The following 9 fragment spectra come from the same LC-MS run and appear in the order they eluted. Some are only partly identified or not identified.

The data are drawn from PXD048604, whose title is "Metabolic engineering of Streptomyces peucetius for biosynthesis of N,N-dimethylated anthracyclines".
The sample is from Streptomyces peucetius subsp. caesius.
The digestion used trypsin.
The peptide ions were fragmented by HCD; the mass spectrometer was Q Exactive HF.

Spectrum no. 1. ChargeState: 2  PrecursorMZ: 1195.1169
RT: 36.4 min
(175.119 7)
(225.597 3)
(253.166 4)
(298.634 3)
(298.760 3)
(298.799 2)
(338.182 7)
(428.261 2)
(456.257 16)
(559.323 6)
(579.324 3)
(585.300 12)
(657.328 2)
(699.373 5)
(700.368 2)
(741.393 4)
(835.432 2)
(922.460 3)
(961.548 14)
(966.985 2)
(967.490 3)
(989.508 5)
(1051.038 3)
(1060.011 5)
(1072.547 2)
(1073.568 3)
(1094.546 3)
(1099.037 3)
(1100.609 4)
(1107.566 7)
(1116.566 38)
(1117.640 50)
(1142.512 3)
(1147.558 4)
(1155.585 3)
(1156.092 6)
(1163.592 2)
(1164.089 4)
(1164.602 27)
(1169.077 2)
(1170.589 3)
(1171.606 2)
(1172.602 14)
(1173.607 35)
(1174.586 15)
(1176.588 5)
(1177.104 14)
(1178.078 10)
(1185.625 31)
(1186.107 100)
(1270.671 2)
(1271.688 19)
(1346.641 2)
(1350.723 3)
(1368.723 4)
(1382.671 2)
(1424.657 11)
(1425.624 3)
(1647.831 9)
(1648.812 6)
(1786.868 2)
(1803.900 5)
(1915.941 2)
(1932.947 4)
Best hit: LRGEERPTGQFQPGQQGLFSR at M+1 (0.90)
Matched peaks: parent-17^2+ (1186.11), parent-18^2+ (1185.63), b4 (456.26), b5 (585.30), y15 (1647.83), y1 (175.12), b20^2+ (1107.57), y9 (989.51), y19^2+ (1060.01), y16 (1803.90), y17 (1932.95), b6 (741.39), b2-17 (253.17), y17^2+ 13C (967.49), b20-17^2+ (1099.04), y5 (579.32), b8-17 (922.46), b12-17 (1382.67), y17^2+ (966.99), a4 (428.26), y16-17 (1786.87), y7 (835.43), b12^2+ (700.37), y17-17 (1915.94)

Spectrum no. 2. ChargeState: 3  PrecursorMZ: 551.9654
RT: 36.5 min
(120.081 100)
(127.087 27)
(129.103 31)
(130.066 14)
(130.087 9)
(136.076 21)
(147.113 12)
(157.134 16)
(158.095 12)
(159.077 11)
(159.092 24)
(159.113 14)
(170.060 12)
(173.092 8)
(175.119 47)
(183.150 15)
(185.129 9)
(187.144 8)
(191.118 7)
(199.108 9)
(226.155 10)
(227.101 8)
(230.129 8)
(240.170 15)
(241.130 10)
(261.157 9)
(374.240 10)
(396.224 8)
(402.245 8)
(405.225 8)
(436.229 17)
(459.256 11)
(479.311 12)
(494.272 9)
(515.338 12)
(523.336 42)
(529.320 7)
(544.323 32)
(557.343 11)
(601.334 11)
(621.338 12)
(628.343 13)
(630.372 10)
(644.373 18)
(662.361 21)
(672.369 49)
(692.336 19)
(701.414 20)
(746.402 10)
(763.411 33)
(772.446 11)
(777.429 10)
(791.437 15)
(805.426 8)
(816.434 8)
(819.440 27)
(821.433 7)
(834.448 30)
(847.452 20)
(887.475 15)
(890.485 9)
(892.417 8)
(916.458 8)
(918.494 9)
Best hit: TLRETAFATFRPKD at M+1 (0.85)
Matched peaks: immonium F (120.08), b6 (672.37), y6 (763.41), y7 (834.45), b7 (819.44), y5 (662.36), a6 (644.37), a7 (791.44), b5 (601.33), b8 (890.49), y7-18 (816.43), a2 (187.14), internal-TFR (405.23)

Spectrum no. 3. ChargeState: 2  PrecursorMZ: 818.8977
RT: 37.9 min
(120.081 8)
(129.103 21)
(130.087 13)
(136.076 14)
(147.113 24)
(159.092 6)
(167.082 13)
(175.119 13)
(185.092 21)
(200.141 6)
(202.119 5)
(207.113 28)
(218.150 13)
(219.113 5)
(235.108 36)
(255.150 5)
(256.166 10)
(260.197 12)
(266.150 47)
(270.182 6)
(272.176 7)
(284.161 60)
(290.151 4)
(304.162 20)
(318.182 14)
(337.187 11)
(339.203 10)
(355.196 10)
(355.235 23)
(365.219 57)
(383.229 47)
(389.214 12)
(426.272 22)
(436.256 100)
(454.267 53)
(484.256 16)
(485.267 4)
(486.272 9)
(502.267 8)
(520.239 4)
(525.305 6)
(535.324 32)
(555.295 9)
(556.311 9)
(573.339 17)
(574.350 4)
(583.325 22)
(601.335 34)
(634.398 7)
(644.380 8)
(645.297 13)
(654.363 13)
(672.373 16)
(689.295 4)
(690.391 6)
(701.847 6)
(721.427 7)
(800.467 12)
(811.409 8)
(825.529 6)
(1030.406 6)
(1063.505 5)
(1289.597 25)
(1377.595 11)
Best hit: AYLPEHDTEGLEIK, carrying a sodium ion in place of a proton (+21.982 Da) at an undetermined site (0.40)
Matched peaks: b2 (235.11), a2 (207.11), y11 (1289.60), y1 (147.11), y1-18 (129.10), immonium Y (136.08), y1-17 (130.09), y2 (260.20), b12 (1377.60), y12^2+ (701.85), y9 (1063.51), b12^2+ (689.30)

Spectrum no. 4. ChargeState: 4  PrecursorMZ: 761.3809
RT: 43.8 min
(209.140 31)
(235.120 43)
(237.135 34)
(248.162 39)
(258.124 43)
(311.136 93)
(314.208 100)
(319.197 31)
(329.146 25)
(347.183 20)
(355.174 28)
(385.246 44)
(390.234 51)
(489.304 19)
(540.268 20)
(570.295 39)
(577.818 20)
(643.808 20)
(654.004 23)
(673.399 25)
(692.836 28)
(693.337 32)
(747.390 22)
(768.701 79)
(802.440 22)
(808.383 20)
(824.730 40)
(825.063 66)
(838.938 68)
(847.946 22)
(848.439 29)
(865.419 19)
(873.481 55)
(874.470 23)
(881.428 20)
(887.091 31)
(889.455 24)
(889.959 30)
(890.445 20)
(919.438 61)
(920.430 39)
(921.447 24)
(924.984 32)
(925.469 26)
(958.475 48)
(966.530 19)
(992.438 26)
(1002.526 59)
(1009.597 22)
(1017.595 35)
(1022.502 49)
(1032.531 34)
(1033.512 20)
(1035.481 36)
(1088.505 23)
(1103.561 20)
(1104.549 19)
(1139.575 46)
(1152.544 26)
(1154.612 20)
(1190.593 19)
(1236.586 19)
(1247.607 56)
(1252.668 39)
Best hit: SIIAWPAPHAQNTEAAHGSALGDEEVAATK (0.90); else SIIAWPAPHAQNTEAAHGSALGEDEVAATK (0.10)
Another sequence also explains some of the peaks.
Matched peaks for the first candidate: b3 (314.21), y23^3+ (768.70), y25^3+ 13C (825.06), y9 (919.44), y13 (1247.61), y4 (390.23), b4 (385.25), y25^3+ (824.73), y2 (248.16), y21^2+ (1035.48), y10 (1032.53), y14^2+ 13C (693.34), y3 (319.20), b17-18^2+ 13C (889.96), internal-AWP (355.17), y14^2+ (692.84), y23^2+ (1152.54), b17-18^2+ (889.46), y7 (747.39), y11 (1103.56), b11-18 (1154.61), y12 (1190.59), y5 (489.30), y25^2+ (1236.59)

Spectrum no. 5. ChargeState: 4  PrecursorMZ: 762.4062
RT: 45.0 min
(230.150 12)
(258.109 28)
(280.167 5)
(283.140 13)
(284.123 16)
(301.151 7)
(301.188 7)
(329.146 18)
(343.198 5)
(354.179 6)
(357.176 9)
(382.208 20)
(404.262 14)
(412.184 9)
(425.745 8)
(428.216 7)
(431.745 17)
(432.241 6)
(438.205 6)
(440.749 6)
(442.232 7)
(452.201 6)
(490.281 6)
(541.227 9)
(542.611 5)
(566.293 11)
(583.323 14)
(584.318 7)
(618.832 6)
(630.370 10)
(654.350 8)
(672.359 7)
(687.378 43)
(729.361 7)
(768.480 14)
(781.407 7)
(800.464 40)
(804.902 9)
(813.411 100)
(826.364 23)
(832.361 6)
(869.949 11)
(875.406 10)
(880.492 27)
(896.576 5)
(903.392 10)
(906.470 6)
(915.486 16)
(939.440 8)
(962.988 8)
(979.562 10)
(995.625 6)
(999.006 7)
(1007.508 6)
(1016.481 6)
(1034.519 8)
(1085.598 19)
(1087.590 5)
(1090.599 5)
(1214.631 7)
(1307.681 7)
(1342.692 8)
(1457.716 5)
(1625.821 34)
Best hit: TKAPANPTVVAADAIPADQEGLDIGPETRK at M+1 (0.99)
Matched peaks: y15^2+ (813.41), y6 (687.38), y7 (800.46), y15 (1625.82), internal-QE (258.11), b9 (880.49), b8-18^2+ (382.21), y10 (1085.60), internal-AADA (329.15), b9-18^2+ (431.75), internal-PAD (284.12), y8 (915.49), b6 (583.32), y3 (404.26), internal-PAN (283.14), b2 (230.15), b6-17 (566.29), y16^2+ (869.95), b10 (979.56), y15-17^2+ (804.90), internal-PADQE (541.23), internal-PADQ (412.18), internal-VAAD (357.18), y12 (1342.69), y18^2+ (962.99), b14^2+ (654.35), b8 (781.41), y13^2+ (729.36), b14 (1307.68), y11 (1214.63), b3 (301.19), internal-QEGL (428.22), b9-17^2+ (432.24), b9^2+ (440.75), b10^2+ (490.28), b13^2+ (618.83), internal-APAN (354.18), y15^3+ (542.61), y13 (1457.72)

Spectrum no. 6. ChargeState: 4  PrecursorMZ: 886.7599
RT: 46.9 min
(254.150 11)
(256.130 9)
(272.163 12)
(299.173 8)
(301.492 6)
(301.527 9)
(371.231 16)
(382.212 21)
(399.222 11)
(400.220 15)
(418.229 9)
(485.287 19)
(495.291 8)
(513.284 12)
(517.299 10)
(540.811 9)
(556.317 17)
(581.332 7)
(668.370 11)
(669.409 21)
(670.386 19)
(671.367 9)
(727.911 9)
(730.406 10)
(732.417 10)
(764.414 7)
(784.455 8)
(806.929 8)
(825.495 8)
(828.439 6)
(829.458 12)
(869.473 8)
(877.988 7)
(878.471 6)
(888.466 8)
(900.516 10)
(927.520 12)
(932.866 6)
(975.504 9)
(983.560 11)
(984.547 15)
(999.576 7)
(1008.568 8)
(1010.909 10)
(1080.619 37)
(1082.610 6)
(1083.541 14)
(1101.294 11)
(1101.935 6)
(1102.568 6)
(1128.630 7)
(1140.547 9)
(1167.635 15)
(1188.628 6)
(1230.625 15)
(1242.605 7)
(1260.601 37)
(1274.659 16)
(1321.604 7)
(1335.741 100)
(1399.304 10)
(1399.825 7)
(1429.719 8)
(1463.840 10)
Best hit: IQGTIPHPIQGEK[Carboxymethyl]AAGVVLLKPASPGTGVIAGGPVR (0.35)
Matched peaks: y15 (1335.74), y12 (1080.62), y7 (669.41), b4-18 (382.21), y5 (485.29), y6 (556.32), internal-TGVI (371.23), y13 (1167.64), b19^2+ (984.55), b4 (400.22), internal-GTI (272.16), internal-GPV (254.15), y15^2+ (668.37), y11 (983.56), y29^2+ (1399.30), y16^2+ (732.42), y16 (1463.84), internal-PAS (256.13), y12^2+ (540.81), y9 (825.50), b17-18^2+ (869.47), b3 (299.17), b5-18 (495.29), b17^2+ (878.47), y33^3+ (1082.61)

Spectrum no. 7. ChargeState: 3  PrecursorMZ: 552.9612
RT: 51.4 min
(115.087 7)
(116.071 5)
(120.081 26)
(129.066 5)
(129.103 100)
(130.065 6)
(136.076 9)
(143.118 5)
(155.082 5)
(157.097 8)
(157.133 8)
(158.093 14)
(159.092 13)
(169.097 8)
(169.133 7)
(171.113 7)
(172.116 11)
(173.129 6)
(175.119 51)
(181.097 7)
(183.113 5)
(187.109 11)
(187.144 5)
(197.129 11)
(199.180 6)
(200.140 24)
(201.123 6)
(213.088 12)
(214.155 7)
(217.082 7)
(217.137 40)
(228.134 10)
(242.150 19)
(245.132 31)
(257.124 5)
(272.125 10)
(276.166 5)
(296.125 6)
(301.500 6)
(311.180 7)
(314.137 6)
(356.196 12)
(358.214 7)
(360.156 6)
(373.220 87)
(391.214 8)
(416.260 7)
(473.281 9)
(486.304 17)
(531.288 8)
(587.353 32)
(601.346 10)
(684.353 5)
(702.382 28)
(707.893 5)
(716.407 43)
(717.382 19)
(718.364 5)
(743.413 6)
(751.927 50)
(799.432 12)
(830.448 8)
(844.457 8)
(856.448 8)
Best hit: MLIQLSN[Deamidated]GPDTLPTR (0.85); else MLIQ[Deamidated]LSNGPDTLPTR (0.05)
Matched peaks for the first candidate: y3 (373.22), y1 (175.12), a2 (217.14), y5 (587.35), b2 (245.13), y6 (702.38), y4 (486.30), y1-17 (158.09), y7 (799.43), y3-17 (356.20), y8 (856.45), y7-18^2+ (391.21), b3 (358.21), internal-PDT (314.14), internal-PDT-18 (296.13), y2 (276.17)

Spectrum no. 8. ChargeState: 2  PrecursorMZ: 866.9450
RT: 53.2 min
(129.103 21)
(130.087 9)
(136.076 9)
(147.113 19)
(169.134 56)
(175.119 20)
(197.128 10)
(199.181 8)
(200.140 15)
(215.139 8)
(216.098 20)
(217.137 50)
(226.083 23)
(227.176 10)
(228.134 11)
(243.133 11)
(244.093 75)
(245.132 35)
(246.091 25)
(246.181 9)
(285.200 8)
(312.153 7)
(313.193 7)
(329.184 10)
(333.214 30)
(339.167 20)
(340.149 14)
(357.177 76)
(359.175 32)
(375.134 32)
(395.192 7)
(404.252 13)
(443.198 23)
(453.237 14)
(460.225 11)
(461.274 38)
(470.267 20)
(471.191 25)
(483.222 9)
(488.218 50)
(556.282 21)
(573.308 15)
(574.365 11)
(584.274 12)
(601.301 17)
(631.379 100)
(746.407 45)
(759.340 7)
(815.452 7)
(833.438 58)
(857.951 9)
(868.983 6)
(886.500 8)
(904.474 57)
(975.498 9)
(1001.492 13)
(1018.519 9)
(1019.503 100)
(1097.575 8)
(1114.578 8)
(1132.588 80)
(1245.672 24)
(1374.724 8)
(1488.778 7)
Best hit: LMNELLDASN[Deamidated]GLGASVK (0.99)
Matched peaks: y7 (631.38), y11 (1019.50), y12 (1132.59), internal-NEL (357.18), internal-NE (244.09), y9 (833.44), y10 (904.47), a2 (217.14), b4 (488.22), y8 (746.41), y5 (461.27), b2 (245.13), b3 (359.18), internal-MNE (375.13), y3 (333.21), internal-MN (246.09), b4-17 (471.19), y13 (1245.67), internal-NE-18 (226.08), y1-18 (129.10), internal-GAS (216.10), internal-NEL-18 (339.17), y1 (147.11), b5 (601.30), a5 (573.31), y11-18 (1001.49), y4 (404.25), b5-17 (584.27), internal-EL (243.13), internal-GLG (228.13), a4 (460.23), internal-LL (227.18), internal-LGAS (329.18), y2 (246.18), y1-17 (130.09), internal-LL-28 (199.18), y12-18 (1114.58), internal-EL-28 (215.14), y14 (1374.72)

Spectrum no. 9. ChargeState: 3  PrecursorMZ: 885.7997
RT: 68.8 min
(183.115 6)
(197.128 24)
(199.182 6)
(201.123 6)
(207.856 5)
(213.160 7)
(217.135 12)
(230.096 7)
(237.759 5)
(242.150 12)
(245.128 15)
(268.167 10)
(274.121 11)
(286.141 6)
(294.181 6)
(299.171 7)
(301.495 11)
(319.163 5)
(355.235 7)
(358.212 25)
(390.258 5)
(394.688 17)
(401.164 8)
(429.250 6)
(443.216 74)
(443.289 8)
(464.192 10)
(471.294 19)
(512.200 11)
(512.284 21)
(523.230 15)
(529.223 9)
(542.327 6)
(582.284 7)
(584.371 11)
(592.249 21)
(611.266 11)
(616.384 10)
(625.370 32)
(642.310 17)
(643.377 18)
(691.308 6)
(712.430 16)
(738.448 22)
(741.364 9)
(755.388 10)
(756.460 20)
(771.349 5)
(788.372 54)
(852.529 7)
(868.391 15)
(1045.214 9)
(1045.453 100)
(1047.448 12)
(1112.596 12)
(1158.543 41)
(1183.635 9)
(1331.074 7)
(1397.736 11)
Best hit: ITAPFLLLQGLDDVIC[Carbamidomethyl]PPVQC[Carbamidomethyl]ER at M+1 (0.90)
Matched peaks: y8 (1045.45), y7^2+ (443.22), y6 (788.37), y9 (1158.54), b6-18 (625.37), internal-PFL (358.21), b2-18 (197.13), b7-18 (738.45), b5-18 (512.28), y4 (592.25), b7 (756.46), internal-PFLL (471.29), b6 (643.38), y6^2+ (394.69), internal-PF (245.13), y8^2+ (523.23), y7-17 (868.39), internal-PF-28 (217.14), internal-LQ (242.15), internal-IC[Carbamidomethyl] (274.12), y3 (464.19), b3-18 (268.17), internal-GLDD (401.16), internal-VI (213.16), internal-LQG (299.17), internal-LLQ (355.24), internal-PPV (294.18), y5 (691.31), internal-GLD (286.14), internal-APFL (429.25), y6-17 (771.35)